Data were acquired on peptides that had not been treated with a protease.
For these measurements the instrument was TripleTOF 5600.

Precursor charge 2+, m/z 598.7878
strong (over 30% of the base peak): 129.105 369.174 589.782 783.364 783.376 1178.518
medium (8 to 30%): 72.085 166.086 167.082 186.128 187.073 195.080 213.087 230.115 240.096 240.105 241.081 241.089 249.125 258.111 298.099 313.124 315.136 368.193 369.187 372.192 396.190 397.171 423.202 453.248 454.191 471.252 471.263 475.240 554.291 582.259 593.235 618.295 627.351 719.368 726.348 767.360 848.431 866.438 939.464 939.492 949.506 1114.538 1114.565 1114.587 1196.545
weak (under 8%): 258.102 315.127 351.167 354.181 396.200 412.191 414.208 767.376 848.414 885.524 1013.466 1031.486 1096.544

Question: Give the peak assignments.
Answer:
  166.086 y1
  313.124 y2
  412.191 y3
  726.348 y6
  783.376 y7
  939.464 y9
  258.111 b2
  315.127 b3
  1031.486 b10
  249.125 y2-CH4SO
  240.096 b2-H2O
  241.081 b2-NH3
  298.099 b3-NH3
  396.190 b4-H2O
  397.171 b4-NH3
  454.191 b5-NH3
  582.259 b6-H2O
  767.376 b8-H2O
  866.438 b9-H2O
  1013.466 b10-H2O
  230.115 a2
  589.782 p-H2O^2
  372.192 int. GEGK

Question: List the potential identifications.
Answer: QEGVGEGKVM(+15.99)F (confidence 0.99)